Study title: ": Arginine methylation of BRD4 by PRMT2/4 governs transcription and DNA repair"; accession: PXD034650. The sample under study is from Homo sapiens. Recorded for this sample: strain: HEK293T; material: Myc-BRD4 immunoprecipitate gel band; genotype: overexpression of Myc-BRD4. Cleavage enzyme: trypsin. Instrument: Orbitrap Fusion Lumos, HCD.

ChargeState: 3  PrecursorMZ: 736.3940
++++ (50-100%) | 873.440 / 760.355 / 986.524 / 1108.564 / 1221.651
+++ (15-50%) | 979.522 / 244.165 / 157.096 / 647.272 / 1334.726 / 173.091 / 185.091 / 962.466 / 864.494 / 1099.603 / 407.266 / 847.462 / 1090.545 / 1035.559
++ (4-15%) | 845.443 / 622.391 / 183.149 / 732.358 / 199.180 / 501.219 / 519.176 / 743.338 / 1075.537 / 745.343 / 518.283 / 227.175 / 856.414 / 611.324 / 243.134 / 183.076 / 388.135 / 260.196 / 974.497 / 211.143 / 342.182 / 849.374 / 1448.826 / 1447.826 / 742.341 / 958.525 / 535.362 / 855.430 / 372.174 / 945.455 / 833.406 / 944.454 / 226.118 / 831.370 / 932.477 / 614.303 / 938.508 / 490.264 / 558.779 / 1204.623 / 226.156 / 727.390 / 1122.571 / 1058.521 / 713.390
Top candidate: KMEEEILLLEDQNSKFIK (0.99)
Precursor error: +2.1 ppm; Cleavages seen: 11 of 17; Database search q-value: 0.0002; Protein: Myosin-10 (MYH10, P35580); Order not shown by the fragments: K1-E5, Q12-N13, I17-K18
Interpreted peaks: y2 (260.196); y3 (407.266); y4 (535.362); y5 (622.391); y7 (864.494); y8 (979.522); y8++ (490.264); y9 (1108.564); y10 (1221.651); y10++ (611.324); y11 (1334.726); y12 (1447.826); b5 (647.272); b6 (760.355); b7 (873.440); b8 (986.524); b9 (1099.603); b16++ (974.497); y7-NH3 (847.462); y9-H2O (1090.545); y10-NH3 (1204.623); b6-H2O (742.341); b7-H2O (855.430); b7-NH3 (856.414); a6 (732.358); a7 (845.443); a8 (958.525); internal-IL-CO (199.180); internal-IL (227.175); internal-EI (243.134); internal-EEI (372.174); internal-EEE (388.135); internal-EEEI (501.219); internal-MEEE (519.176); y12 M+1 (1448.826)